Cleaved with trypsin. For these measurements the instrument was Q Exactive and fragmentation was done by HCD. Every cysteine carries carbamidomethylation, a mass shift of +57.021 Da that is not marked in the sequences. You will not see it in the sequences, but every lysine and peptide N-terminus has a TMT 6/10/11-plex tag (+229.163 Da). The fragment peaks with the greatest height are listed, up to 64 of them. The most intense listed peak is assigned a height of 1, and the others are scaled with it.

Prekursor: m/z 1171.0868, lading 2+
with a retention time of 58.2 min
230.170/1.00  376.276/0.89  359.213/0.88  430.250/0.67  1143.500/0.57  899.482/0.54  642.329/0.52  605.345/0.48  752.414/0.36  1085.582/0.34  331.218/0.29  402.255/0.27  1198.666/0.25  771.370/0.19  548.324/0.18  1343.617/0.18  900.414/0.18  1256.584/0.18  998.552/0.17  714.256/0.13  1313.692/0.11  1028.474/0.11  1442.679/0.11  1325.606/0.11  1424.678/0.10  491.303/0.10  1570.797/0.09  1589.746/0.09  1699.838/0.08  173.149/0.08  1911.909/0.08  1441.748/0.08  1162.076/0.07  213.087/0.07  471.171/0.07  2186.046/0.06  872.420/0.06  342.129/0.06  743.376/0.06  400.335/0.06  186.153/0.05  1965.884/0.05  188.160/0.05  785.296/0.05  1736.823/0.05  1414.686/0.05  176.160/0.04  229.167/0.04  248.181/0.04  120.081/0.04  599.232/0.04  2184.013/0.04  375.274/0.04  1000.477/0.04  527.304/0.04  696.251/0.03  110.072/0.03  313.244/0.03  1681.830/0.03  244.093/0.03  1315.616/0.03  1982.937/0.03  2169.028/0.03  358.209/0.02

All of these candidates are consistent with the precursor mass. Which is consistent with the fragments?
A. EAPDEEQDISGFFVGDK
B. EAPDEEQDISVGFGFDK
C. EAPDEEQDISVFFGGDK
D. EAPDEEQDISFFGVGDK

Answer: C
Matching the b and y ions to the spectrum gives 23 for A, 24 for B, 29 for C and 23 for D.

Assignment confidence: 0.99
Peak annotations: immonium F 120.08; internal-PD 213.09; tag ion 230.17; internal-QD 244.09; a1 331.22; internal-PDE 342.13; b1 359.21; y1 376.28; a2 402.26; b2 430.25; internal-PDEE 471.17; y2 491.30; b3 527.30; y3 548.32; internal-PDEEQ 599.23; y4 605.35; b4 642.33; internal-PDEEQD 714.26; a5 743.38; y5 752.41; b5 771.37; a6 872.42; y6 899.48; b6 900.41; y7 998.55; a7 1000.48; b7 1028.47; y8 1085.58; b8 1143.50; precursor-H2O++ 1162.08; y9 1198.67; b9 1256.58; y10 1313.69; a10 1315.62; b10-H2O 1325.61; b10 1343.62; a11 1414.69; b11-H2O 1424.68; y11 1441.75; b11 1442.68; y12 1570.80; b12 1589.75; y13-H2O 1681.83; y13 1699.84; b13 1736.82; y15 1911.91; b16 1965.88; y16 1982.94